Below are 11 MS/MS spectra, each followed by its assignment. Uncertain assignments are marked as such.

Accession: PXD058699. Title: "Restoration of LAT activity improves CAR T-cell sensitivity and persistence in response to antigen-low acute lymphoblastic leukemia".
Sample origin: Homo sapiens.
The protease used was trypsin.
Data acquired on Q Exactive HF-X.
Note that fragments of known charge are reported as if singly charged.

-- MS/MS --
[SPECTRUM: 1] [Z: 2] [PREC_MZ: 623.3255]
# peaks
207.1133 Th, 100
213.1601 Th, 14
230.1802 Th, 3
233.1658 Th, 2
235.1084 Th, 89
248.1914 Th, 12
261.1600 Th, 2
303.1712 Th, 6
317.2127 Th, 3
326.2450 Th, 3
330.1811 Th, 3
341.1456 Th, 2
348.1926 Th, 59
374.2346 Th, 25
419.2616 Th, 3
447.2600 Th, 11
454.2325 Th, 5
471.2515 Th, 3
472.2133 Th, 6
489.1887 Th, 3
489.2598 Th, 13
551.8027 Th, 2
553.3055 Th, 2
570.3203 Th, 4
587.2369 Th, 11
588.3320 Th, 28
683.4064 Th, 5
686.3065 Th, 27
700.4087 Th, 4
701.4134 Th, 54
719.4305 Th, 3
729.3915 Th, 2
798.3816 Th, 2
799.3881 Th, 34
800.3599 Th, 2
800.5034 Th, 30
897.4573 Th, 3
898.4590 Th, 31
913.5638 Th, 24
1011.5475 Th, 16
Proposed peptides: {"SFLVIVDGS(ph)PK(+4)": "99%"}
Formula: C54H85[2H]4N12O19P
Labelled peaks: 248.1914 is y(2), 472.2133 is y(4), 587.2369 is y(5), 686.3065 is y(6), 799.3881 is y(7), 898.4590 is y(8), 1011.5475 is y(9), 235.1084 is b(2), 348.1926 is b(3), 447.2600 is b(4), 230.1802 is y(2)-H2O, 317.2127 is y(3)-H3PO4, 374.2346 is y(4)-H3PO4, 489.2598 is y(5)-H3PO4, 588.3320 is y(6)-H3PO4, 701.4134 is y(7)-H3PO4, 913.5638 is y(9)-H3PO4, 330.1811 is b(3)-H2O, 207.1133 is a(2), 213.1601 is LV internal, 233.1658 is FL-CO internal, 261.1600 is FL internal, 326.2450 is LVI internal

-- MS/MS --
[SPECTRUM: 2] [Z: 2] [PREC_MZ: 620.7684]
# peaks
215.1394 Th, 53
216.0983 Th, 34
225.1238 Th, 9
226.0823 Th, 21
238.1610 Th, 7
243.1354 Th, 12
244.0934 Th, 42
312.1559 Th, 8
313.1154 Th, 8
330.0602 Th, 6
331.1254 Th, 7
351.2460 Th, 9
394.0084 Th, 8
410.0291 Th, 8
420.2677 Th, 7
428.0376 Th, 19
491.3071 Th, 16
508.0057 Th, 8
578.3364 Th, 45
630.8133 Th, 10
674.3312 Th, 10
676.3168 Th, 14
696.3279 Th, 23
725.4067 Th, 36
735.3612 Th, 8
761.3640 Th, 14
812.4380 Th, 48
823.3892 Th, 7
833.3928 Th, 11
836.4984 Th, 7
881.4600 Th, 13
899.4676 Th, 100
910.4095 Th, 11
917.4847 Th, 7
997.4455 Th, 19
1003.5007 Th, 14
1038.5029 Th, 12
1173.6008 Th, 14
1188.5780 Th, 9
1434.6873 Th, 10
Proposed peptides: {"NESSFSAS(ph)LGR(+6)": "95%"}
Formula: C41[13C]6H76N15O22P
Labelled peaks: 238.1610 is y(2), 351.2460 is y(3), 676.3168 is y(6), 823.3892 is y(7), 910.4095 is y(8), 997.4455 is y(9), 244.0934 is b(2), 331.1254 is b(3), 420.2677 is y(4)-H3PO4, 491.3071 is y(5)-H3PO4, 578.3364 is y(6)-H3PO4, 725.4067 is y(7)-H3PO4, 812.4380 is y(8)-H3PO4, 899.4676 is y(9)-H3PO4, 226.0823 is b(2)-H2O, 313.1154 is b(3)-H2O, 216.0983 is a(2)

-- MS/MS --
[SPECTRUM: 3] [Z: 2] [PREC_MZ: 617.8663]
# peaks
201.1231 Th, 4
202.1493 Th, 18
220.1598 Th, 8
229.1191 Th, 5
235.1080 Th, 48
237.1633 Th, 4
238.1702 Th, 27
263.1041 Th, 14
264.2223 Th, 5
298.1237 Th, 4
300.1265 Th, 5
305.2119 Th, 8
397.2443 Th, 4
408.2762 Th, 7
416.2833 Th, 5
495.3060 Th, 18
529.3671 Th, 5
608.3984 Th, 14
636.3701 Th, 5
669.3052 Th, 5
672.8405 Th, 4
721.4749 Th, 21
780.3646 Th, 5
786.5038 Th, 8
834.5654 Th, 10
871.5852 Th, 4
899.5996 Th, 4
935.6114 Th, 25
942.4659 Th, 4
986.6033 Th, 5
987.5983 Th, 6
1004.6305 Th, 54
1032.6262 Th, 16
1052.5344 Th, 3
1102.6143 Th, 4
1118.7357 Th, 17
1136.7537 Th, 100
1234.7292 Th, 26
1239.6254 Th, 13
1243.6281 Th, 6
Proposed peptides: {"K(+4)S(ph)TIIISGISK(+4)": "99%"}
Formula: C51H88[2H]8N13O19P
Labelled peaks: 238.1702 is y(2), 408.2762 is y(4), 495.3060 is y(5), 608.3984 is y(6), 721.4749 is y(7), 834.5654 is y(8), 935.6114 is y(9), 1102.6143 is y(10), 300.1265 is b(2), 220.1598 is y(2)-H2O, 1004.6305 is y(10)-H3PO4, 202.1493 is b(2)-H3PO4, 416.2833 is b(4)-H3PO4, 529.3671 is b(5)-H3PO4, 786.5038 is b(8)-H3PO4, 899.5996 is b(9)-H3PO4, 986.6033 is b(10)-H3PO4, 1234.7292 is prec, 201.1231 is IS internal, 987.5983 is b(10)-H3PO4 isotope

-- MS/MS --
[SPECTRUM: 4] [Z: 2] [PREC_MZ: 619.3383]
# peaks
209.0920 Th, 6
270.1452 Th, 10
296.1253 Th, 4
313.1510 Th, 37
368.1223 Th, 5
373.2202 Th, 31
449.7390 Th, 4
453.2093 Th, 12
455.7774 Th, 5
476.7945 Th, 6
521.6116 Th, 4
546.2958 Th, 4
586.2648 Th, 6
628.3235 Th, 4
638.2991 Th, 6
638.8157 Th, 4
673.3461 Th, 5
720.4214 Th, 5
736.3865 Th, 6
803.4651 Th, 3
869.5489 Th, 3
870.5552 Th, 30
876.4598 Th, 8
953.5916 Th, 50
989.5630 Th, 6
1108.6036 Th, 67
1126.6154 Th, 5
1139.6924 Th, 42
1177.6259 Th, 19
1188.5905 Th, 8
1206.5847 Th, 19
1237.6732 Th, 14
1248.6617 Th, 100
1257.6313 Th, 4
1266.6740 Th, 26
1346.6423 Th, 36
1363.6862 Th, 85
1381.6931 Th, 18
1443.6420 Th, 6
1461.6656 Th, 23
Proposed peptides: {"S(ph)VTPTK(+4)EFLK(+4)": "40%", "SVT(ph)PTK(+4)EFLK(+4)": "20%"}
The site of the modification is ambiguous.
Labelled peaks (best match): 870.5552 is y(7), 368.1223 is b(3), 953.5916 is y(8)-H2O, 270.1452 is b(3)-H3PO4, 876.4598 is b(8)-H3PO4, 989.5630 is b(9)-H3PO4, 1237.6732 is prec

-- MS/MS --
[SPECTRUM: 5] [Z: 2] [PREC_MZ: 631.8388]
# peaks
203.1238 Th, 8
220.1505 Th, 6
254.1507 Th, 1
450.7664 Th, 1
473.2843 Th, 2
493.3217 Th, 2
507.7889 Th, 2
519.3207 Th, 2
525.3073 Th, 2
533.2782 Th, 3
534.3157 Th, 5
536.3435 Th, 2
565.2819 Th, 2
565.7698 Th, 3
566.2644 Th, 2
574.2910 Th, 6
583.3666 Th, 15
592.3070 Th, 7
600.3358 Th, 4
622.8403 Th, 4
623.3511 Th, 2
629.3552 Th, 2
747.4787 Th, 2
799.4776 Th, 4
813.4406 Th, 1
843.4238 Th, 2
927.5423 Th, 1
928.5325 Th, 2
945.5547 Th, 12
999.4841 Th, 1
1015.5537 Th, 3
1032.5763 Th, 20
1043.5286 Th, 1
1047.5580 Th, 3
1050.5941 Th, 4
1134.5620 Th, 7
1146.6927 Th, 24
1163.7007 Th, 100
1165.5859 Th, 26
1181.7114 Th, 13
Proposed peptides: {"GR(+6)PGR(+6)PPS(ph)TNK(+4)": "60%", "GR(+6)PGR(+6)PPST(ph)NK(+4)": "25%"}
The site of the modification is ambiguous.
Labelled peaks (best match): 1043.5286 is y(9), 220.1505 is b(2), 536.3435 is b(5), 629.3552 is y(6)-H3PO4, 945.5547 is y(9)-H3PO4, 473.2843 is y(9)-H3PO4^2+, 203.1238 is b(2)-NH3, 519.3207 is b(5)-NH3, 799.4776 is b(8)-H3PO4, 450.7664 is b(9)-H3PO4^2+, 507.7889 is b(10)-H3PO4^2+, 622.8403 is prec-H2O^2+

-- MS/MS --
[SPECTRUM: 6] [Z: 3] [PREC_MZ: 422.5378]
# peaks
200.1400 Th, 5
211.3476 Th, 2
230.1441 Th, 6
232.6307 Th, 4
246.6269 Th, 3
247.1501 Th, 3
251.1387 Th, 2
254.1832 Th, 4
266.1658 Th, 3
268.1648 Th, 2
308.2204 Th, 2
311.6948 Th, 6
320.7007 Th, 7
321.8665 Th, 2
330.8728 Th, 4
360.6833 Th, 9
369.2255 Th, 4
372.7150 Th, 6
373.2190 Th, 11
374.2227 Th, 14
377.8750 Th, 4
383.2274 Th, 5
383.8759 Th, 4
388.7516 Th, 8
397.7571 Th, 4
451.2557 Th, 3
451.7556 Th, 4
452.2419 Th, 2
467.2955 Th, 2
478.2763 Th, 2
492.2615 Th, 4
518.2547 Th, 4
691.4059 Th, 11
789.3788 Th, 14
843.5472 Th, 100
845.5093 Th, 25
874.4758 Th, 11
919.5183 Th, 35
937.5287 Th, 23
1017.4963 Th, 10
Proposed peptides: {"R(+6)R(+6)S(ph)LDS(ph)IDK(+4)": "75%", "R(+6)R(+6)S(ph)LDS(ph)LDK(+4)": "15%"}
I/L variants: identical fragment masses.
Labelled peaks (best match): 266.1658 is y(2), 246.6269 is b(3)^2+, 360.6833 is b(5)^2+, 308.2204 is b(2)-NH3, 254.1832 is b(4)-H3PO4^2+, 311.6948 is b(5)-H3PO4^2+, 789.3788 is b(6)-H3PO4, 1017.4963 is b(8)-H3PO4

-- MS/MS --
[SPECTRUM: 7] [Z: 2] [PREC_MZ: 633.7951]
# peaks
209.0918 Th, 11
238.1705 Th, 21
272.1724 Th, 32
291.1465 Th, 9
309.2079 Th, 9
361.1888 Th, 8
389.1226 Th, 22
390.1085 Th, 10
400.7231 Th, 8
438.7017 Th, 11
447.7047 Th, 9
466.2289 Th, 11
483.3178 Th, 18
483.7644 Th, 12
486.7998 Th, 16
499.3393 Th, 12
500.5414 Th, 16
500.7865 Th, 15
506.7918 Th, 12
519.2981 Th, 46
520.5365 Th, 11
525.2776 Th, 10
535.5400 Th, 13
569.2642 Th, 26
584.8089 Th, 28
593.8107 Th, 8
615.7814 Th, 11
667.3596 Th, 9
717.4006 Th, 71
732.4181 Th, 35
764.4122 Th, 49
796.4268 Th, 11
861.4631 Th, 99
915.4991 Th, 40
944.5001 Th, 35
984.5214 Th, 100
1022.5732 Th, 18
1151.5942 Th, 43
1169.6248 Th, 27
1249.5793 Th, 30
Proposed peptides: {"SPS(ph)PTPTPGPSR(+6)": "50%", "S(ph)PSPTPTPGPSR(+6)": "20%"}
The site of the modification is ambiguous.
Labelled peaks (best match): 519.2981 is y(5), 717.4006 is y(7), 915.4991 is y(9), 400.7231 is y(8)-H2O^2+, 984.5214 is y(10)-H3PO4, 584.8089 is prec-H3PO4^2+

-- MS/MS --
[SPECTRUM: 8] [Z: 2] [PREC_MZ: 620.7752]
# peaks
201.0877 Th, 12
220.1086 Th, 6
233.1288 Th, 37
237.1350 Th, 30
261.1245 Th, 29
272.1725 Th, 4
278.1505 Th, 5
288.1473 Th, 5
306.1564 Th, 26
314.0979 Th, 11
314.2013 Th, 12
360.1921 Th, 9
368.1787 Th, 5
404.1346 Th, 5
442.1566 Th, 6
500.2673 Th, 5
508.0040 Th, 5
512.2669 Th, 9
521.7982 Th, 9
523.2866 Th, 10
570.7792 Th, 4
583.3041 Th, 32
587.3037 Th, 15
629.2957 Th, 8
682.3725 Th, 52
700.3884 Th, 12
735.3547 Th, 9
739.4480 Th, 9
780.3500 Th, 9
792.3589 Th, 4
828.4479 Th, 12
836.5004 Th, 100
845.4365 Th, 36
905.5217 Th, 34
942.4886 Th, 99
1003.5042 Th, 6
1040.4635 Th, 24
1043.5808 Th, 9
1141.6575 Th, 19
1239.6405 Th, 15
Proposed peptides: {"AEPYVAS(ph)EYK(+4)": "45%"}
Labelled peaks: 314.2013 is y(2), 780.3500 is y(6), 1040.4635 is y(8), 201.0877 is b(2), 512.2669 is y(4)-H3PO4, 583.3041 is y(5)-H3PO4, 682.3725 is y(6)-H3PO4, 845.4365 is y(7)-H3PO4, 942.4886 is y(8)-H3PO4, 360.1921 is PYV internal

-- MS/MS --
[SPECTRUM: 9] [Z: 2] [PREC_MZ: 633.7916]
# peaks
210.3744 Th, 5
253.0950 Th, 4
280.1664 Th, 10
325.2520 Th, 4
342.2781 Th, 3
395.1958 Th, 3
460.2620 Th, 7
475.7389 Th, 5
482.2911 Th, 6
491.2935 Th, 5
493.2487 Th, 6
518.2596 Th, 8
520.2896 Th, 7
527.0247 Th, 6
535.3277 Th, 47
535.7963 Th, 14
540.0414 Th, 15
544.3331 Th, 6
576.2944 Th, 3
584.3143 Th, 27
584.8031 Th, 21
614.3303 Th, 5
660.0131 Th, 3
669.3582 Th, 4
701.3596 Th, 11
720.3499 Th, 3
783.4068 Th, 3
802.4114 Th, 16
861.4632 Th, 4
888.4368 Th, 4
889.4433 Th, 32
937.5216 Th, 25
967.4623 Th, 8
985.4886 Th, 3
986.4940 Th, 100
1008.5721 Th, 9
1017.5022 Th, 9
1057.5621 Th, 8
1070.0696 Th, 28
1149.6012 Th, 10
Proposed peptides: {"S(ph)LPSTSSTSSTK(+4)": "90%"}
Formula: C47H80[2H]4N13O25P
Labelled peaks: 614.3303 is y(6), 701.3596 is y(7), 802.4114 is y(8), 889.4433 is y(9), 986.4940 is y(10), 280.1664 is b(3)-H3PO4, 253.0950 is a(2), 584.8031 is prec-H3PO4^2+

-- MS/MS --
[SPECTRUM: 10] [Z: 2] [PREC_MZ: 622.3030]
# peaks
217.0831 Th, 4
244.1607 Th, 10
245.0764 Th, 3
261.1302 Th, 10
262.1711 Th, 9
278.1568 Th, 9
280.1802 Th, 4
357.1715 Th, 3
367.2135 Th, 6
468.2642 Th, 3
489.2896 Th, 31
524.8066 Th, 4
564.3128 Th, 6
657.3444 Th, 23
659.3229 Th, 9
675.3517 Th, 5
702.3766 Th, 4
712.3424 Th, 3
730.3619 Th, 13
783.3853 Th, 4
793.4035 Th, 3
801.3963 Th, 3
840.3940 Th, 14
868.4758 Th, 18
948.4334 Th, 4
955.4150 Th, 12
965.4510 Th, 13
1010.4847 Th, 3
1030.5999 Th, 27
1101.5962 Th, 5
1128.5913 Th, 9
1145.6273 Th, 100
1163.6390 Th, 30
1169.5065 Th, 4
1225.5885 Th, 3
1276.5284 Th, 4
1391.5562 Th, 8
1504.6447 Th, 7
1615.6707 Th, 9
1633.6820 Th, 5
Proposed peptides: {"DR(+6)PVGGS(ph)PGGPR(+6)": "75%"}
Labelled peaks: 489.2896 is y(5), 1128.5913 is y(11), 278.1568 is b(2), 868.4758 is y(10)-H3PO4, 948.4334 is y(10)-H2O, 1030.5999 is y(11)-H3PO4, 261.1302 is b(2)-NH3, 657.3444 is b(7)-H3PO4

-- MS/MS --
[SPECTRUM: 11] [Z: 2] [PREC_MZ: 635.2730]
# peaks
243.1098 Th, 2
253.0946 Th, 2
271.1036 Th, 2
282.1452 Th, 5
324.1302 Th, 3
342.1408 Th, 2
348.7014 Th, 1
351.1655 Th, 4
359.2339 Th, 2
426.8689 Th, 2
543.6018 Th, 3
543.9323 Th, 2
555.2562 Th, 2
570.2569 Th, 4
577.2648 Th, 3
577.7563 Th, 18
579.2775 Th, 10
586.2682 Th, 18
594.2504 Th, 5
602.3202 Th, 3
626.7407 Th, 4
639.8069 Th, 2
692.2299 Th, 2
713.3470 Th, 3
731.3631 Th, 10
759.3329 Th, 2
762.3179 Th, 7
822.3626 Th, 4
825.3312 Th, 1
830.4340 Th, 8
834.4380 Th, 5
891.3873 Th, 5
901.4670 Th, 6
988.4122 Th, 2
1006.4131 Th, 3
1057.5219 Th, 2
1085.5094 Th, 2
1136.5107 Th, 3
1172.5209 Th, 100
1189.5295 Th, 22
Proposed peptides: {"NSS(ph)AVEQDHAK(+4)": "45%", "NS(ph)SAVEQDHAK(+4)": "45%"}
The site of the modification is ambiguous.
Labelled peaks (best match): 359.2339 is y(3), 602.3202 is y(5), 731.3631 is y(6), 830.4340 is y(7), 901.4670 is y(8), 713.3470 is y(6)-H2O, 1057.5219 is y(10)-H3PO4, 271.1036 is b(3)-H3PO4, 342.1408 is b(4)-H3PO4, 570.2569 is b(6)-H3PO4